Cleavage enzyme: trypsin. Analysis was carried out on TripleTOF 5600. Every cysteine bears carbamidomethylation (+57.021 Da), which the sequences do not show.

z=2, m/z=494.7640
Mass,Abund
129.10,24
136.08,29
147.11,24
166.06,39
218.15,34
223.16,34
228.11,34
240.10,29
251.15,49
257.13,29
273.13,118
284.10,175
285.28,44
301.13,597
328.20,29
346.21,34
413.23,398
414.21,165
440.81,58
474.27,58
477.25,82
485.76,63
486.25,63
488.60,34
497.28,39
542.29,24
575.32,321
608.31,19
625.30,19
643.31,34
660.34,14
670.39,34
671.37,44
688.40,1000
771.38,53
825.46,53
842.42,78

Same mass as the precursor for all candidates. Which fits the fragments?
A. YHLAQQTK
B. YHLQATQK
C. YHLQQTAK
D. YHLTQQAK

The answer is YHLTQQAK, option D. The counts of b and y ions that match are 8 for A, 8 for B, 10 for C and 13 for D.

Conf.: very strong
Assigned peaks: y1-H2O = 129.10, imm Y = 136.08, y1 = 147.11, y2 = 218.15, int. HL-CO = 223.16, int. HL = 251.15, a2 = 273.13, b2 = 301.13, y3-H2O = 328.20, y3 = 346.21, y7 2+ = 413.23, b3 = 414.21, y4 = 474.27, precursor-H2O 2+ = 485.76, precursor-NH3 2+ = 486.25, y5 = 575.32, b5-H2O = 625.30, b5 = 643.31, y6-H2O = 670.39, y6-NH3 = 671.37, y6 = 688.40, b6 = 771.38, y7 = 825.46, b7 = 842.42